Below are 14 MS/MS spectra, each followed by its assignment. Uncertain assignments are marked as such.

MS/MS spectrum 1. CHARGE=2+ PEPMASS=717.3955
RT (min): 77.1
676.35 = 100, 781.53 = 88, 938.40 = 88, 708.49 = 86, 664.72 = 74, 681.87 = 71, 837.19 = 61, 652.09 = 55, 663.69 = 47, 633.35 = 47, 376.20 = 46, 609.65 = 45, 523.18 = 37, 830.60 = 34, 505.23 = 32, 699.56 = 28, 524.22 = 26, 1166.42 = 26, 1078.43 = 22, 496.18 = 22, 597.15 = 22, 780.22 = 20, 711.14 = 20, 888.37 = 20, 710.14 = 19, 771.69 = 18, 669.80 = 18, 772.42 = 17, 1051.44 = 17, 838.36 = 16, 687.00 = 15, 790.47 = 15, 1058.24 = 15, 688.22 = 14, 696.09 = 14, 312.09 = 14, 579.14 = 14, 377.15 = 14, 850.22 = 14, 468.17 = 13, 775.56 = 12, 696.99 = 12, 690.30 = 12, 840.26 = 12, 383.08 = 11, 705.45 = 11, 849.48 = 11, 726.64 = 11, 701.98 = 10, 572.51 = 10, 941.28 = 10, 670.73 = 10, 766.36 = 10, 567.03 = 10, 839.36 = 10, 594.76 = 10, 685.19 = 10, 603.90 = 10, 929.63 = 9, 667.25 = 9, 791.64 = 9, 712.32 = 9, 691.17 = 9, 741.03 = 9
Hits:
#1 APVDITGQFEK[TMT6plex] (very high, 99%)
Assignments: 938.40 y6, 708.49 prec-H2O++, 681.87 y10++, 837.19 y5, 652.09 y3, 633.35 y9++, 376.20 y1, 505.23 y2, 1166.42 y8, 496.18 b5, 597.15 b6, 780.22 y4, 1051.44 y7, 838.36 y5 isotope, 1058.24 b10, 579.14 b6-H2O, 377.15 y1 isotope, 383.08 b4

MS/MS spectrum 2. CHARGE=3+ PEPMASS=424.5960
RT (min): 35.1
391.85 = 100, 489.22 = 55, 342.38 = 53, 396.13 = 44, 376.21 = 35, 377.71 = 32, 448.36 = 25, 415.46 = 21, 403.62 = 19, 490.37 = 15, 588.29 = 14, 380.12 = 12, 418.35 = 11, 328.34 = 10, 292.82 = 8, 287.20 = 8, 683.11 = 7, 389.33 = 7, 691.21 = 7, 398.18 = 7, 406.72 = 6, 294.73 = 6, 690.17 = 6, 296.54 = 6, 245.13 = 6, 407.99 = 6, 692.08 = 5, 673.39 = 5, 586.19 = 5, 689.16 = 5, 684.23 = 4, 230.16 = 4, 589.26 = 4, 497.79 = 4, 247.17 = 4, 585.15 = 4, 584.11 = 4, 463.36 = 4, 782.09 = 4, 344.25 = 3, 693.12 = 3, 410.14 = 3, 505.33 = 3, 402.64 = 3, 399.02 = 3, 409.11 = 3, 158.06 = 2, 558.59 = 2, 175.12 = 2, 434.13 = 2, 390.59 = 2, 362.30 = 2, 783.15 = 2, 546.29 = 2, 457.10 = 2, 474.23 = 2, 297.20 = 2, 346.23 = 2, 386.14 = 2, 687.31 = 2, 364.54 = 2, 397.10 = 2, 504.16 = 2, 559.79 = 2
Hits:
#1 [TMT6plex]-HGC[Carbamidomethyl]VVIK[TMT6plex] selected as M+1 (high, 85%)
Assignments: 391.85 b5++, 489.22 y2, 342.38 b4++, 396.13 a2, 376.21 y1, 448.36 b6++, 490.37 y2 isotope, 588.29 y3, 418.35 prec-H2O+++, 683.11 b4, 589.26 y3 isotope, 584.11 b3, 344.25 y4++, 687.31 y4

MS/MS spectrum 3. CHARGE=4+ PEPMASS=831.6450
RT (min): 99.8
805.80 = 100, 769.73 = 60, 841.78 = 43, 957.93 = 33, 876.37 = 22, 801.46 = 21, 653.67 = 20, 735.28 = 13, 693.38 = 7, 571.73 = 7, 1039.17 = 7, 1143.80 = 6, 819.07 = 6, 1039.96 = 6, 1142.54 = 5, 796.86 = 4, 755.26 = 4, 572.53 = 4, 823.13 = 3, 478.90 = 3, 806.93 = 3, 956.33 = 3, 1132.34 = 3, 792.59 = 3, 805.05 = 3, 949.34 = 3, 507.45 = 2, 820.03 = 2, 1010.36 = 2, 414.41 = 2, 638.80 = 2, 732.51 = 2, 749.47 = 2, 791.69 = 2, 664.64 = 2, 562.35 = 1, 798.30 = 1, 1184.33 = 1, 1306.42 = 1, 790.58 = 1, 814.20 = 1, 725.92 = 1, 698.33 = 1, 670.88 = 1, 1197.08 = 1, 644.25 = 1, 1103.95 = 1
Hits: none found

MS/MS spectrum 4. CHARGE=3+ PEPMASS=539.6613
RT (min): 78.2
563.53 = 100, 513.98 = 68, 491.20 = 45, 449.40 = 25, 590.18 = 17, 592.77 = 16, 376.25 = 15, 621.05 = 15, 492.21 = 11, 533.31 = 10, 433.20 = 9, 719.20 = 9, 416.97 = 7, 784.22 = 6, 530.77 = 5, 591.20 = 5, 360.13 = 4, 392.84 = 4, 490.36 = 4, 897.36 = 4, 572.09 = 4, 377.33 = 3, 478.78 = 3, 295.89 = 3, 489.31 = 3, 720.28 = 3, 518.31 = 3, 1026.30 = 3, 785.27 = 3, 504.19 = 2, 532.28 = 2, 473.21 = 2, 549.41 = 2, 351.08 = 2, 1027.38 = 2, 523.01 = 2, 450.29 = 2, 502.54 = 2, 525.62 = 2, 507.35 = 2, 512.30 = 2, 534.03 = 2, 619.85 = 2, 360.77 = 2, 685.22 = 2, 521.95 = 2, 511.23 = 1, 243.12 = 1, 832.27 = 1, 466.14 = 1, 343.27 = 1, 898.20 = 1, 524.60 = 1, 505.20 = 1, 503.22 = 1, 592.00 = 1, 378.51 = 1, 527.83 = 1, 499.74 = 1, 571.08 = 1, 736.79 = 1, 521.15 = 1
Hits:
#1 [TMT6plex]-VLDQVLEVDK[TMT6plex] selected as M+1 (very high, 99%)
Assignments: 563.53 b8++, 513.98 b7++, 491.20 y2, 449.40 b6++, 590.18 y3, 376.25 y1, 621.05 b9++, 492.21 y2 isotope, 533.31 prec-H2O+++, 719.20 y4, 784.22 b5, 591.20 y3 isotope, 360.13 y4++, 392.84 b5++, 897.36 b6, 377.33 y1 isotope, 720.28 y4 isotope, 1026.30 b7, 785.27 b5 isotope, 473.21 y2-H2O, 1027.38 b7 isotope, 898.20 b6 isotope

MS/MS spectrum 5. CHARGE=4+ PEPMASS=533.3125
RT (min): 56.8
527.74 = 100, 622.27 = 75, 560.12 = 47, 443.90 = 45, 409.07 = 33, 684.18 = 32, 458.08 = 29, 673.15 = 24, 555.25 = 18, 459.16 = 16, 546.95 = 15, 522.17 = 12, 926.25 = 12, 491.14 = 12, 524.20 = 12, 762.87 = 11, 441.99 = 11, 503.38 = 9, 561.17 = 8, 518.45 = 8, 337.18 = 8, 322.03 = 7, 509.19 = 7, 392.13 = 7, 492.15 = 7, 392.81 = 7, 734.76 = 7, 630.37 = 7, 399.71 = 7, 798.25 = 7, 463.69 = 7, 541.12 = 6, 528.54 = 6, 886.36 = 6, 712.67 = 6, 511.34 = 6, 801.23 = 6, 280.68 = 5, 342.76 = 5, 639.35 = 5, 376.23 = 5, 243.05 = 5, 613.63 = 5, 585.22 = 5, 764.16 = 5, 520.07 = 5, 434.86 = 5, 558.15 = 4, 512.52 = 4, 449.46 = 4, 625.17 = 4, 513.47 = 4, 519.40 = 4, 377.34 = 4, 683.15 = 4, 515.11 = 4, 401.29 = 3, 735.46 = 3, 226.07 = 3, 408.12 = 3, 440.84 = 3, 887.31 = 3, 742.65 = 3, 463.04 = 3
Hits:
#1 [TMT6plex]-LDYYTK[TMT6plex]PQGLDK[TMT6plex] selected as M+2 (very high, 98%)
Assignments: 622.27 y7++ or b6++, 443.90 y6++, 458.08 b2, 673.15 y8++, 491.14 y2, 762.87 b9++, 503.38 y9+++, 376.23 y1

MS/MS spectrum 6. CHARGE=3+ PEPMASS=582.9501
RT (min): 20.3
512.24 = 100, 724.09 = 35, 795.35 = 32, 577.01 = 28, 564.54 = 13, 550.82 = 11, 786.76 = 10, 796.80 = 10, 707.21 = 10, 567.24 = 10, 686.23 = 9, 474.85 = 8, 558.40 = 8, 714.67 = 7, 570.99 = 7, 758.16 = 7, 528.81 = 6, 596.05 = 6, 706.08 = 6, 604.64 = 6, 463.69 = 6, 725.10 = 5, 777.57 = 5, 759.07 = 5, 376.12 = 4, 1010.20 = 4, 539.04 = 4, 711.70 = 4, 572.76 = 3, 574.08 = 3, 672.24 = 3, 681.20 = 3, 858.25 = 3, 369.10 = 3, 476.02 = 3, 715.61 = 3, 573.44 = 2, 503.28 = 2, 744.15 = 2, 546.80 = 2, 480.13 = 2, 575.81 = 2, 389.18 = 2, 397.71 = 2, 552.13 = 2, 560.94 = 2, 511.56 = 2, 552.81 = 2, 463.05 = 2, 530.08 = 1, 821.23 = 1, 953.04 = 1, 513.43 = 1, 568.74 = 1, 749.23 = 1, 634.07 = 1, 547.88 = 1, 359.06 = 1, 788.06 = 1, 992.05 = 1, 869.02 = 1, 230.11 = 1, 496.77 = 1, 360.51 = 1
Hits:
#1 [TMT6plex]-SYSR[Methyl]GGGDQGYGSGR (high, 90%)
Assignments: 512.24 b8++, 724.09 y7, 577.01 prec-H2O+++, 786.76 b14++, 567.24 b3, 686.23 b11++, 714.67 b12++, 758.16 b13++, 604.64 b10++, 725.10 y7 isotope, 376.12 y4, 1010.20 y11, 369.10 b4++

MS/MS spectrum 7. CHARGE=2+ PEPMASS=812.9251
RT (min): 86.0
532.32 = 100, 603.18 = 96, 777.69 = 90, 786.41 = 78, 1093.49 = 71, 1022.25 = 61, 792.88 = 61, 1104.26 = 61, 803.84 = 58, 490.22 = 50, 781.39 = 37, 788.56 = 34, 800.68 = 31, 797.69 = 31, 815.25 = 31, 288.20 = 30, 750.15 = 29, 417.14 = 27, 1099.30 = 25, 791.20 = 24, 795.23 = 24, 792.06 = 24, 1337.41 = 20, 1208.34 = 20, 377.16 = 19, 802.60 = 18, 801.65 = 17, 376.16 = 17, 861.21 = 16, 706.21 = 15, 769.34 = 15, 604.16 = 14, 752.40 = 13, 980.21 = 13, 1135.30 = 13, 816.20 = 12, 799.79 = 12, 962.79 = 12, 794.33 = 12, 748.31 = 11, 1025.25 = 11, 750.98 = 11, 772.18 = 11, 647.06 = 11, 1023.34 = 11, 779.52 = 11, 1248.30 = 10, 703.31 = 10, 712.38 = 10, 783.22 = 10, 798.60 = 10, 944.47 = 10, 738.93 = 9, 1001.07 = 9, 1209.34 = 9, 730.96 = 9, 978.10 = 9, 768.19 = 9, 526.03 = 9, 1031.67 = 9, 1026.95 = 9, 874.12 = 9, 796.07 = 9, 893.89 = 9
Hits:
#1 [TMT6plex]-FLIPDYN[Deamidated]DEIR (very high, 99%)
Assignments: 532.32 y4, 603.18 b3, 1093.49 b7, 1022.25 y8, 803.84 prec-H2O++, 490.22 b2, 815.25 b5, 288.20 y2, 417.14 y3, 1337.41 b9, 1208.34 b8, 377.16 b1, 604.16 b3 isotope, 1135.30 y9, 816.20 b5 isotope, 647.06 y5, 1023.34 y8 isotope, 1248.30 y10, 1209.34 b8 isotope

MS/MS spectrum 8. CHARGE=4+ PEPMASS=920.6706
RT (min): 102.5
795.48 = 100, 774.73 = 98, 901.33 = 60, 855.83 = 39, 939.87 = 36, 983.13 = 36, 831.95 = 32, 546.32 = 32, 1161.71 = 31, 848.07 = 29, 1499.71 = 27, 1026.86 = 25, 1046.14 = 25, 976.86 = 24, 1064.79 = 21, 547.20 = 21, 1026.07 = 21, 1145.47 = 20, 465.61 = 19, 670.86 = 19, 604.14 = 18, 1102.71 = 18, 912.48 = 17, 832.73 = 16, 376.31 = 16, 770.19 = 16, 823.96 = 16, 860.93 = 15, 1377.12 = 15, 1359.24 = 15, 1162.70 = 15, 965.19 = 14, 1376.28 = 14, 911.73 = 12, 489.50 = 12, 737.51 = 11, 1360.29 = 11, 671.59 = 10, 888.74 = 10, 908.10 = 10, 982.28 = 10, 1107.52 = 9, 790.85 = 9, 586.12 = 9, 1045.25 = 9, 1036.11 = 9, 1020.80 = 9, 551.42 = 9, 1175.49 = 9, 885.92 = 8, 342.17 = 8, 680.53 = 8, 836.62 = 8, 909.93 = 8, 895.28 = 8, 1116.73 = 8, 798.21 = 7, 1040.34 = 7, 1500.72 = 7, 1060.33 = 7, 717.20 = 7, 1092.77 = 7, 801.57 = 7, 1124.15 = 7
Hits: unidentified

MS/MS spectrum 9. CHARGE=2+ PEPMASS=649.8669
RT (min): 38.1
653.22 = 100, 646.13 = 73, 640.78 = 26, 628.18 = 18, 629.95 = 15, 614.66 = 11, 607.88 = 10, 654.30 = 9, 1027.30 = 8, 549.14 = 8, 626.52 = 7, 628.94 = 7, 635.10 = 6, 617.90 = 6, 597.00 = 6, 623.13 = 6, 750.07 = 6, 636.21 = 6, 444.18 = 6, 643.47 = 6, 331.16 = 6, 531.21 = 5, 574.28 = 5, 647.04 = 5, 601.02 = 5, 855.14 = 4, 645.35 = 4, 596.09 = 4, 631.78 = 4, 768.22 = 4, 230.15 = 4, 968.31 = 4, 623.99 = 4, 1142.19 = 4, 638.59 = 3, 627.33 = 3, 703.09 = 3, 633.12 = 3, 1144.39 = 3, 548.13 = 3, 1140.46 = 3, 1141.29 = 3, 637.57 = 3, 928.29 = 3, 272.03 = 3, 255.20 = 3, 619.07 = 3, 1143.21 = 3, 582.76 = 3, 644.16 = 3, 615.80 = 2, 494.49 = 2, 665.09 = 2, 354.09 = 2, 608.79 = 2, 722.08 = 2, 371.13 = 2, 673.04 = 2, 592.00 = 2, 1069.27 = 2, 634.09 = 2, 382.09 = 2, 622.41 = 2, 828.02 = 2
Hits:
#1 [TMT6plex]-TLSN[Deamidated]GPQVPR (very high, 98%)
Assignments: 653.22 y6, 646.13 b4, 640.78 prec-H2O++, 628.18 b4-H2O, 654.30 y6 isotope, 1027.30 b8, 444.18 b2, 331.16 b1, 531.21 b3, 647.04 b4 isotope, 596.09 y5, 768.22 y7, 968.31 y9, 928.29 b7, 272.03 y2, 354.09 y3-NH3, 371.13 y3

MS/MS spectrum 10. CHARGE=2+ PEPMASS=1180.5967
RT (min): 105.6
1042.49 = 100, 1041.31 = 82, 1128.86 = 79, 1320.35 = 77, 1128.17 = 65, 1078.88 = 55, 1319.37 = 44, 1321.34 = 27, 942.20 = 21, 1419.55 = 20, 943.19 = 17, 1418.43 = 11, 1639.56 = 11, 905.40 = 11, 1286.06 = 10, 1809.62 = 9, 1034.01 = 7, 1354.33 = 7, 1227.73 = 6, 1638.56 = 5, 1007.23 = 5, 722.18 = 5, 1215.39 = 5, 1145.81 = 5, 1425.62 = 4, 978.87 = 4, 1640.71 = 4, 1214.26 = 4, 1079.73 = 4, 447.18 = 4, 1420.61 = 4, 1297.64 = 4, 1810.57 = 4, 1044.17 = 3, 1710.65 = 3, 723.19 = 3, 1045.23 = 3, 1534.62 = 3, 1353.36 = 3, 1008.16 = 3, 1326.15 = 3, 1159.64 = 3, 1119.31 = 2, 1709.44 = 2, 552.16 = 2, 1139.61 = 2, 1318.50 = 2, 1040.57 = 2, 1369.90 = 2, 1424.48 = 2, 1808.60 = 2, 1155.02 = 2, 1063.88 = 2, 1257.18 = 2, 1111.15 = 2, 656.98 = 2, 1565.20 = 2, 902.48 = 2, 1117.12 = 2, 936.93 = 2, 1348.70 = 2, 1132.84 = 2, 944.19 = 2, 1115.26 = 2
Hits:
#1 [TMT6plex]-SYIEGYVPSQADVAVFEAVS (moderate, 80%)
Assignments: 1041.31 b7, 1319.37 y13, 942.20 b6, 1418.43 y14, 1007.23 y10, 1353.36 b10, 1008.16 y10 isotope, 552.16 y5, 1424.48 b11, 1808.60 b15

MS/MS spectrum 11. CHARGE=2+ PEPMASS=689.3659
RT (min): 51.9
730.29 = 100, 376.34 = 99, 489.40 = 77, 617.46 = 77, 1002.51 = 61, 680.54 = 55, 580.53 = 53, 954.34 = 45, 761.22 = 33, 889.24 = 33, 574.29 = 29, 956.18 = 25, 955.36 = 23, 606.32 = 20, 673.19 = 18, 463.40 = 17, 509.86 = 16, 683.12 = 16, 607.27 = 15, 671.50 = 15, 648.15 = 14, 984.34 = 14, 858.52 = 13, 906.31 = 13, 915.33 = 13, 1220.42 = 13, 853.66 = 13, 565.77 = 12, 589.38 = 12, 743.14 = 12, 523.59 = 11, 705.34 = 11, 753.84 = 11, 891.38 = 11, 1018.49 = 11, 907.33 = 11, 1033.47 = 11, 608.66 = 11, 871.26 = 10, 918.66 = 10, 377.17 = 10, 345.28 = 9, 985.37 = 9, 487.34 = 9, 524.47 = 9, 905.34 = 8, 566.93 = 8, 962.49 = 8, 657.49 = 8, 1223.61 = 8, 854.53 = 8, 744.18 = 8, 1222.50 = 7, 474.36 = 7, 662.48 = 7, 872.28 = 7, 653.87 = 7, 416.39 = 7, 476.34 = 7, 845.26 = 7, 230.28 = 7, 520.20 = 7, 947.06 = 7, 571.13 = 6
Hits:
#1 TEEC[Carbamidomethyl]QLQLK[TMT6plex] (very high, 99%)
Assignments: 730.29 y4, 376.34 y1, 489.40 y2, 617.46 y3, 1002.51 b8, 680.54 prec-H2O++, 761.22 b6, 889.24 b7, 574.29 y7++, 509.86 y6++, 648.15 b5, 984.34 b8-H2O, 858.52 y5, 743.14 b6-H2O, 1018.49 y6, 871.26 b7-H2O, 377.17 y1 isotope, 520.20 b4

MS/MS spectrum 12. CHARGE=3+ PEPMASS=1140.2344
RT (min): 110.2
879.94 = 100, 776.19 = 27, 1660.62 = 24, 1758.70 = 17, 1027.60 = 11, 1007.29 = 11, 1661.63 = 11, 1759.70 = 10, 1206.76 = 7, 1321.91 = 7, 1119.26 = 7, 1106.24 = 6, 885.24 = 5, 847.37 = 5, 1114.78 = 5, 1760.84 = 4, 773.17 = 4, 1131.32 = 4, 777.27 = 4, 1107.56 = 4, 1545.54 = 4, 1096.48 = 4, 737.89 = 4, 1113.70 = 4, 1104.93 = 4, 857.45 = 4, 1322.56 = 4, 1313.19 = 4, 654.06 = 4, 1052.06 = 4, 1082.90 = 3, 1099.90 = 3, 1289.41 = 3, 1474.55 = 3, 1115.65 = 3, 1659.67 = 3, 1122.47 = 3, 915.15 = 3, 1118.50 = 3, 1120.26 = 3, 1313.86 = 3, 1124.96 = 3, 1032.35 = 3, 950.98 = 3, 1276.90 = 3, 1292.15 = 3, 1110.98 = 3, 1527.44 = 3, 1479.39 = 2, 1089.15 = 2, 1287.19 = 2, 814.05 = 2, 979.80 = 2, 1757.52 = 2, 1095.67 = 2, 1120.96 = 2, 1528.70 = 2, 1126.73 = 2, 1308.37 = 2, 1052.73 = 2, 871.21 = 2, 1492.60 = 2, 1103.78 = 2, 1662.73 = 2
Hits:
#1 [TMT6plex]-C[Carbamidomethyl]LGELIC[Carbamidomethyl]TLNAANVPAGTEVVC[Carbamidomethyl]APPTAYID (high, 90%)
Assignments: 879.94 b14++, 776.19 y7, 1660.62 y16, 1758.70 b14, 1007.29 y9, 1661.63 y16 isotope, 847.37 y8, 777.27 y7 isotope, 1107.56 b19++, 1659.67 b13, 1492.60 y14

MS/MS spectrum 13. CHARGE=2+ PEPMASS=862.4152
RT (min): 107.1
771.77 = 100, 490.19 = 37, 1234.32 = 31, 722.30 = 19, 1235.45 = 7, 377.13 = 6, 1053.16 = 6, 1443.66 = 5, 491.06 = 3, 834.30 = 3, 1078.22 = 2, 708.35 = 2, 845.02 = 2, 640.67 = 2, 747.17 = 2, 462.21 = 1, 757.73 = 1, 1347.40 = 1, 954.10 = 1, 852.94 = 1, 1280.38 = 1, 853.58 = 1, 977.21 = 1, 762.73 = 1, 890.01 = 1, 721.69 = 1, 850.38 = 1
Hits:
#1 [TMT6plex]-FIPC[Carbamidomethyl]SPFSDYVY (very high, 99%)
Assignments: 490.19 b2, 1234.32 y10, 722.30 b10++, 1235.45 y10 isotope, 377.13 b1, 1443.66 b10, 491.06 b2 isotope, 834.30 b5, 1078.22 b7

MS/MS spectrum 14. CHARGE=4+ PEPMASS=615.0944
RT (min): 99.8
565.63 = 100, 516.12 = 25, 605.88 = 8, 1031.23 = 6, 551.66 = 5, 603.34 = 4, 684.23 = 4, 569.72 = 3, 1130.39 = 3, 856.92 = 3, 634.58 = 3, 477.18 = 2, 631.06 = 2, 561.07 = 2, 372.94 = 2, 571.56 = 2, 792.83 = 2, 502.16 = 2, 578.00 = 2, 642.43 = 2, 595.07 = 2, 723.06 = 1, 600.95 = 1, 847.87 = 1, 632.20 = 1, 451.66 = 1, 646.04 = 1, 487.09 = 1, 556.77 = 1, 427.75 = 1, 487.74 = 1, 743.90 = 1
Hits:
#1 [TMT6plex]-EIEVTATQSIPSLLLEETPR selected as M+2 (high, 90%)
Assignments: 634.58 y11++, 631.06 y5

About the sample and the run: organism=Mus musculus. The digesting enzyme was trypsin. These are CID spectra. Fragment tolerance: 0.5 m/z.